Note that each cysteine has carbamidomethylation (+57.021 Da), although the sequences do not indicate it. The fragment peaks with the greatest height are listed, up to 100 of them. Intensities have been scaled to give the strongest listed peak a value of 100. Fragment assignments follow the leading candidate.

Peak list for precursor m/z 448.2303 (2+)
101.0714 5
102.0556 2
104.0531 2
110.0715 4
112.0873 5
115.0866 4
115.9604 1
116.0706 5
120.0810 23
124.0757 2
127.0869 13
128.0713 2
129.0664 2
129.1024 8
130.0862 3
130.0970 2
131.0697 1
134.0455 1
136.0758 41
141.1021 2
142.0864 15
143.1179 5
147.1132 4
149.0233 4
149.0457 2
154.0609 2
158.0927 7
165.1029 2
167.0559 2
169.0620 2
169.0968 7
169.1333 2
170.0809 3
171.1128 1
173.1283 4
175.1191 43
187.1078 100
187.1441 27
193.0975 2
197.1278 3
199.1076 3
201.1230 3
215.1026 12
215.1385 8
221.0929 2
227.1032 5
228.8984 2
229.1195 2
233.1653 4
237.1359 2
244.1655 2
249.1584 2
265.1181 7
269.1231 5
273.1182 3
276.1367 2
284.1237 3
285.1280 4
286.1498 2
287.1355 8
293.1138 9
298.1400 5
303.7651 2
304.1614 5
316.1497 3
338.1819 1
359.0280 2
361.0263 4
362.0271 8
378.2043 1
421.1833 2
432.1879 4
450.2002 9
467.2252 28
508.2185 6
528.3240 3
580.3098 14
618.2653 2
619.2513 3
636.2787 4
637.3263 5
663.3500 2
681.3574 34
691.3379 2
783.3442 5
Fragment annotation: 102.0556 (Imm-E) | 112.0873 (Imm-R-NH3) | 136.0758 (Imm-Y) | 158.0927 (y1-NH3) | 173.1283 (int VT-CO) | 175.1191 (y1) | 187.1078 (a2) | 187.1441 (int TI-CO) | 197.1278 (int TI-H2O) | 201.1230 (int VT) | 215.1026 (b2) | 215.1385 (int TI) | 265.1181 (int YE-CO) | 286.1498 (y2-H2O) | 287.1355 (y2-NH3) | 293.1138 (int YE) | 298.1400 (b3-H2O) | 304.1614 (y2) | 316.1497 (b3) | 378.2043 (int TIY) | 450.2002 (y3-NH3) | 467.2252 (y3) | 580.3098 (y4) | 663.3500 (y5-H2O) | 681.3574 (y5)
Possible peptides: {"DVTIYER": "99%"}
PTMs: none
Mass error: +1.5 ppm
Explained intensity: 63%
Bond coverage: 5 of 6
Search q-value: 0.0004
Protein: Dihydropyrimidine dehydrogenase [NADP(+)] (su(r), Q4TWT4)
Location: 210-216
Measured neutral mass: 894.446 Da

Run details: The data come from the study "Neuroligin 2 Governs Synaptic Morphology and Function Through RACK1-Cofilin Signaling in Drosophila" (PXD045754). Taxonomy: Drosophila melanogaster. Proteolysis: trypsin. Measured on Q Exactive (HCD).